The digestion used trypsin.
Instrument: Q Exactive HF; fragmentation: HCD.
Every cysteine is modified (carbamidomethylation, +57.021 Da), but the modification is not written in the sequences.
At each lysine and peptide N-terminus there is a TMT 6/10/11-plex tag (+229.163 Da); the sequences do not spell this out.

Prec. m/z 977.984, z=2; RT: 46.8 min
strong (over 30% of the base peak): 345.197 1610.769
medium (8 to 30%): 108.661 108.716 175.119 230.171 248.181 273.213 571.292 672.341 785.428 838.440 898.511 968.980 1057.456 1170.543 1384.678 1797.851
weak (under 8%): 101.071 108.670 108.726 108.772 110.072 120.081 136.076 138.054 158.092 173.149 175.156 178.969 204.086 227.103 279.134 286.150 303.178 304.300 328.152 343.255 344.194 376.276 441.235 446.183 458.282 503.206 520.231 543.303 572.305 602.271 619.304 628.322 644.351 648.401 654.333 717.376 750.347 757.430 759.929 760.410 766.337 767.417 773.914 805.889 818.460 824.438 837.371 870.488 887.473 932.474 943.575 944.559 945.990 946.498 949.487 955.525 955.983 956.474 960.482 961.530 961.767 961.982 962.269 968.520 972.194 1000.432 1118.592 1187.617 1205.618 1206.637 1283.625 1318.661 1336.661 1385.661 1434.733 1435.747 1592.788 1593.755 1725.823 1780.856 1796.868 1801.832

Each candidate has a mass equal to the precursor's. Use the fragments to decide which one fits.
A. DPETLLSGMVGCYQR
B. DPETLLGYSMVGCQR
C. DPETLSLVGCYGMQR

The answer is DPETLLGYSMVGCQR, option B. b and y ion matches: 14 for A, 24 for B and 12 for C.

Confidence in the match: 99%
Labelled peaks: imm Q (101.071) | imm Y (136.076) | y1-NH3 (158.092) | y1 (175.119) | internal PE (227.103) | intact tag (230.171) | y2-NH3 (286.150) | y2 (303.178) | internal PET (328.152) | b1 (345.197) | internal PETL (441.235) | y3-NH3 (446.183) | y4-NH3 (503.206) | y4 (520.231) | a3 (543.303) | b3 (571.292) | y5-NH3 (602.271) | y5 (619.304) | a4 (644.351) | b4-H2O (654.333) | b4 (672.341) | y6 (750.347) | a5 (757.430) | b5-H2O (767.417) | b5 (785.428) | y14++ (805.889) | y7 (837.371) | b6 (898.511) | b7 (955.525) | precursor-H2O++ (968.980) | y8 (1000.432) | y9 (1057.456) | b8 (1118.592) | y10 (1170.543) | b9-H2O (1187.617) | b9 (1205.618) | y11 (1283.625) | b10-H2O (1318.661) | b10 (1336.661) | y12 (1384.678) | b11 (1435.747) | y14-NH3 (1593.755) | y14 (1610.769) | b14 (1780.856)